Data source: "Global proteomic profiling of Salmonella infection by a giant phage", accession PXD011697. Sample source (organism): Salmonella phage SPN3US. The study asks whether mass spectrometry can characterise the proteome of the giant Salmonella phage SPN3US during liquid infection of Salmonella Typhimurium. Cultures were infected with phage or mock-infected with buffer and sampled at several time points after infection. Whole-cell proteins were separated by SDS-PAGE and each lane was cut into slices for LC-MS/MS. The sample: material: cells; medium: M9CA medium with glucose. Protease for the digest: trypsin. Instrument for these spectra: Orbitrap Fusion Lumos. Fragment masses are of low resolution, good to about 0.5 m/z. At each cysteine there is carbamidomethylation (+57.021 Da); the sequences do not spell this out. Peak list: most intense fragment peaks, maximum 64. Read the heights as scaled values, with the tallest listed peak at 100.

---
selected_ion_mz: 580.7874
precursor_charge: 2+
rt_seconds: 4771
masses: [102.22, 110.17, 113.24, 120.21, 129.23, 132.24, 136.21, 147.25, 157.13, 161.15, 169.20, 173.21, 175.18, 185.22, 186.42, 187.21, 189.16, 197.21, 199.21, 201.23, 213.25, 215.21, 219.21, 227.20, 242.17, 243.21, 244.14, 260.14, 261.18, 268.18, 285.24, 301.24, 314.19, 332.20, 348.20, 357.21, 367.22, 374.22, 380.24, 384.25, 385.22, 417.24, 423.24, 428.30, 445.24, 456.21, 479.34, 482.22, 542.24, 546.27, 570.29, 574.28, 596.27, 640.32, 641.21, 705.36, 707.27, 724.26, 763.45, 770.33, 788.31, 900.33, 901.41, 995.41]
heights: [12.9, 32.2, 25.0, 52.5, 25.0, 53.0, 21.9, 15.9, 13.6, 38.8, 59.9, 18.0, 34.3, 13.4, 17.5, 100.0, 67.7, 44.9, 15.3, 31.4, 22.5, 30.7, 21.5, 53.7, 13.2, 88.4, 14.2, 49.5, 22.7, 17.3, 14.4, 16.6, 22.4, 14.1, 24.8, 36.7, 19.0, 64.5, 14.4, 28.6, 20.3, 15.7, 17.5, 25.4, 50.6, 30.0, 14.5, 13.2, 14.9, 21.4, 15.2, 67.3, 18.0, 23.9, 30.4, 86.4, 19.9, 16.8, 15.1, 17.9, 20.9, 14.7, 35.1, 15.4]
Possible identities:
1. GMAPVPEFAEL (0.99)
Modifications: none
Share of listed intensity explained: 30%
Cleavages seen: 8 of 10
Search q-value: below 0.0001
Precursor neutral mass: 1159.560 Da
Order not shown by the fragments: G1-M2, P6-E7
Ions assigned: 705.36 y6, 189.16 b2, 132.24 y1, 120.21 F immonium, 260.14 b3, 161.15 a2, 357.21 b4, 901.41 y8, 456.21 b5, 428.30 a5, 261.18 y2, 314.19 y3-H2O, 900.33 b9, 479.34 y4, 332.20 y3, 242.17 b3-H2O